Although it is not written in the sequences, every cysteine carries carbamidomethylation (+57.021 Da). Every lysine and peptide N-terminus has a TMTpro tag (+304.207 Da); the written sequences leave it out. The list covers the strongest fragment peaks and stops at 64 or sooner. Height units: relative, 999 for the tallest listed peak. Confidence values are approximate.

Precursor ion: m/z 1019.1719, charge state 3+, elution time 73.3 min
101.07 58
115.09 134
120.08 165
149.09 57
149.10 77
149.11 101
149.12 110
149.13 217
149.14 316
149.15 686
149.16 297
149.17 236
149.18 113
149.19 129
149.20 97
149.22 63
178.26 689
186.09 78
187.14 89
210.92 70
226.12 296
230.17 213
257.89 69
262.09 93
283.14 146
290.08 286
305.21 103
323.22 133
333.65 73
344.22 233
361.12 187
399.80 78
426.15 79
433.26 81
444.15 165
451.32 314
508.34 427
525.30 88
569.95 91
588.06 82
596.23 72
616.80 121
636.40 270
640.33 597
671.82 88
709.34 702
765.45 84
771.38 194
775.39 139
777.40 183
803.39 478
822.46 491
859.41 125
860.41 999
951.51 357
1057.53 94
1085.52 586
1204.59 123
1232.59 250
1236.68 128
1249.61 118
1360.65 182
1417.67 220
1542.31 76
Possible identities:
1. GYDYGPQFQGICEATLEGEQGK [secure]
PTMs: only the fixed ones | Molecular formula: C122[13C]14H205N29[15N]4O44S | Monoisotopic mass: 3054.4890 Da | Share of listed intensity explained: 52% | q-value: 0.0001 | Protein: Fatty acid synthase (Fasn, P19096) | Observed mass: 3054.494 Da
Labelled peaks:
mz,ion
101.07,imm Q
120.08,imm F
186.09,internal QG
226.12,internal PQ
262.09,internal CE-CO
283.14,internal GPQ
290.08,internal CE
305.21,cleaved tag
361.12,internal CEA
451.32,y1+
508.34,y2+
525.30,b2+
636.40,y3+
640.33,b3+
765.45,y4+
775.39,a4+
803.39,b4+
822.46,y5+
860.41,b5+
951.51,y6+
1057.53,a7+
1085.52,b7+
1232.59,b8+
1236.68,y9+
1360.65,b9+
1417.67,b10+

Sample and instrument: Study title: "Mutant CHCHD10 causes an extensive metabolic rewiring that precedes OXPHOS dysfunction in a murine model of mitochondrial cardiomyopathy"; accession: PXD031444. This one is from Mus musculus. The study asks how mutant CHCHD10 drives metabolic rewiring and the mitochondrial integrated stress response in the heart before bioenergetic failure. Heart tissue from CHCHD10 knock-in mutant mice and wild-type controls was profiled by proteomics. Experimental condition: material: heart. Protease used: trypsin. Spectra were acquired by HCD fragmentation; the instrument was Orbitrap Fusion Lumos.